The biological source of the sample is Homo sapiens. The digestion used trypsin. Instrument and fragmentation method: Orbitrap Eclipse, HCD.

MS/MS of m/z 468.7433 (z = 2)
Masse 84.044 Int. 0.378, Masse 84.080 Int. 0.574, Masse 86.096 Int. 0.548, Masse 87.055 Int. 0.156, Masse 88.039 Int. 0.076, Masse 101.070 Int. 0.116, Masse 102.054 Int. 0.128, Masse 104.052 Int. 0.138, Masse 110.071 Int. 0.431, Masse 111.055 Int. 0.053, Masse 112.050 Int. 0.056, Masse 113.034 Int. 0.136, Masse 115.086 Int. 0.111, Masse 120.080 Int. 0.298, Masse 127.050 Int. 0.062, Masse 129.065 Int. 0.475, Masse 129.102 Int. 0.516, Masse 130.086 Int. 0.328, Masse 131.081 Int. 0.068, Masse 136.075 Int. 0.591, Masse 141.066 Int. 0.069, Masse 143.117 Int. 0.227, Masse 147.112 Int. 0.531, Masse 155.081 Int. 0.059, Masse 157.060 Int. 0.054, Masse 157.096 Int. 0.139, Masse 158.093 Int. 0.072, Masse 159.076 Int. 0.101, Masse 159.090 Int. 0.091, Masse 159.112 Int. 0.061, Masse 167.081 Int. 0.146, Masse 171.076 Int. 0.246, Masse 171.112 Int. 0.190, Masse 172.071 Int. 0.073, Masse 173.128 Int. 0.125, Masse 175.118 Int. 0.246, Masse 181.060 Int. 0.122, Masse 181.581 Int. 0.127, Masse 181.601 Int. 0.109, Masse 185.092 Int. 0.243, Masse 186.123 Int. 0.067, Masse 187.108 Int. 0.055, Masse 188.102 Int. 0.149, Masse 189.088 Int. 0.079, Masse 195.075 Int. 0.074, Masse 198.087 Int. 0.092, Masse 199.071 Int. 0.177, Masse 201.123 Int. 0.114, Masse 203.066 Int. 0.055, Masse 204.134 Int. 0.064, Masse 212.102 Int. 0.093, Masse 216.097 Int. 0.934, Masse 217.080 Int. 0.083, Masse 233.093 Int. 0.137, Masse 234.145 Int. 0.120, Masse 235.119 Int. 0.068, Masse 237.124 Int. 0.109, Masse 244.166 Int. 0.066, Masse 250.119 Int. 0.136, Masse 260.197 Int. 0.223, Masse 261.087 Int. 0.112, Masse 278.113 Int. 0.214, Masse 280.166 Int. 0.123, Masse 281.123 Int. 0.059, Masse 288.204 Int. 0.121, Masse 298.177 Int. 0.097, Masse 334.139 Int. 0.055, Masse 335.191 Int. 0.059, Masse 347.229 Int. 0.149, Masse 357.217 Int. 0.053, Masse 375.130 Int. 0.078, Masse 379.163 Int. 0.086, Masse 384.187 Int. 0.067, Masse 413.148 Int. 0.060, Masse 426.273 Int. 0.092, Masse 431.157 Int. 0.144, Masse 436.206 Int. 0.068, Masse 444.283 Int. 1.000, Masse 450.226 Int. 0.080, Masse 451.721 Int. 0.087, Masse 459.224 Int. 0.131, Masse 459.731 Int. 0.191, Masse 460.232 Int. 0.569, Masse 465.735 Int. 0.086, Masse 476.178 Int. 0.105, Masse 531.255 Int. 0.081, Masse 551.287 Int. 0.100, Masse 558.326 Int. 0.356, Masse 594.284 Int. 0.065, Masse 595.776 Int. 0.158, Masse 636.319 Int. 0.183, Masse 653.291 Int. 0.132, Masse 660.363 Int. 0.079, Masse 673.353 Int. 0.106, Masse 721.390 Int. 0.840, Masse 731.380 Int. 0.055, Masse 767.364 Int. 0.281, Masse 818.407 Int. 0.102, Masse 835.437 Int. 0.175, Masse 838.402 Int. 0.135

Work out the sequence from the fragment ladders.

Precursor (2+) at m/z 468.7433: neutral mass 935.472 Da.

y series (read from the C-terminus; start 19.018, water plus a proton):
y1 147.112: +128.094 = K
y2 260.197: +113.085 = L/I
y3 347.229: +87.032 = S
y4 444.283: +97.054 = P
y5 558.326: +114.043 = N
y6 721.390: +163.064 = Y
y7 835.437: +114.047 = N
Step from the final y ion to the whole peptide (MH+): 101.04 = T

For the b series, read from the N-terminus and start from a proton (1.007):
b2 216.097: +215.090 = a gap (could be N + T, or Q + S, in either order)
b3 379.163: +163.066 = Y

The assignment is TNYNPSLK, and calculation gives its mass as 935.471 Da. These steps cannot tell L from I.

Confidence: 0.99
Annotated peaks: 84.08 [Imm-K-NH3]; 86.10 [Imm-L/I]; 87.06 [Imm-N]; 129.10 [y1-H2O]; 130.09 [y1-NH3]; 136.08 [Imm-Y]; 147.11 [y1]; 157.10 [int PS-CO]; 167.08 [int PS-H2O]; 173.13 [int SL-CO]; 185.09 [int PS]; 188.10 [a2]; 198.09 [b2-H2O]; 199.07 [b2-NH3]; 201.12 [int SL]; 212.10 [int NP]; 216.10 [b2]; 250.12 [int NY-CO]; 260.20 [y2]; 278.11 [int NY]; 280.17 [int PSL-H2O]; 298.18 [int PSL]; 347.23 [y3]; 379.16 [b3]; 426.27 [y4-H2O]; 444.28 [y4]; 459.73 [precursor-H2O 2+]; 460.23 [precursor-NH3 2+]; 476.18 [b4-NH3]; 558.33 [y5]; 721.39 [y6]; 818.41 [y7-NH3]; 835.44 [y7]